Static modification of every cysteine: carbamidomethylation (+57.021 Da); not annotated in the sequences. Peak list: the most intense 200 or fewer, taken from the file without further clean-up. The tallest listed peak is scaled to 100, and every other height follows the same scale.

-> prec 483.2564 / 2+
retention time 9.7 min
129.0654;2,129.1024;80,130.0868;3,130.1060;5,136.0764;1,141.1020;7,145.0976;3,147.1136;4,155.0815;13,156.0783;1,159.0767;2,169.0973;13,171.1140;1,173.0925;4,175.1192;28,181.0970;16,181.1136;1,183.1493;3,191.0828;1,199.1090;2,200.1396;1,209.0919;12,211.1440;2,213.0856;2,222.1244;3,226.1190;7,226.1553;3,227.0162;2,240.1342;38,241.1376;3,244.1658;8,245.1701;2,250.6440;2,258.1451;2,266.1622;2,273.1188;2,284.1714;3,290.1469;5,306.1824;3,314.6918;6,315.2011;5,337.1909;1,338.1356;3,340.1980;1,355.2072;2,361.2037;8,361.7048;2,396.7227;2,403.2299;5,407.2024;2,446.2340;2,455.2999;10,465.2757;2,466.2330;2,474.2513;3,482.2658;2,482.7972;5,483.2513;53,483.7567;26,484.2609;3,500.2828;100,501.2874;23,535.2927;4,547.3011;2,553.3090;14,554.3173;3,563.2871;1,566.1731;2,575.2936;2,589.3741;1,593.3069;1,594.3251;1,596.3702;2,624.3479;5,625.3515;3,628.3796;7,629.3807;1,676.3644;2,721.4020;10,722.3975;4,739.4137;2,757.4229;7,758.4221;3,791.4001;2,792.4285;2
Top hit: [-18.0106]-EPEKPIDR, 0.70; something else, 0.30
Observed mass: 964.498 Da
Fragment ions: 175.12 y1+ | 181.10 a2+ | 183.15 internal-PI-CO | 191.08 b2-H2O+ | 209.09 b2+ | 211.14 internal-PI | 226.16 internal-KP | 240.13 internal-EK-H2O | 241.14 internal-EK-H2O M+1 | 250.64 y4++ | 258.15 internal-EK | 273.12 y2-NH3+ | 290.15 y2+ | 306.18 y5-NH3++ | 314.69 y5++ | 338.14 b3+ | 403.23 y3+ | 466.23 b4+ | 474.25 precursor-H2O++ | 500.28 y4+ | 501.29 y4+ M+1 | 535.29 a5+ | 563.29 b5+ | 628.38 y5+ | 629.38 y5+ M+1 | 676.36 b6+ | 739.41 y6-H2O+ | 757.42 y6+ | 758.42 y6+ M+1 | 791.40 b7+

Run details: organism=Homo sapiens. Digestion: trypsin. Which instrument and fragmentation? Orbitrap Exploris 480 and HCD.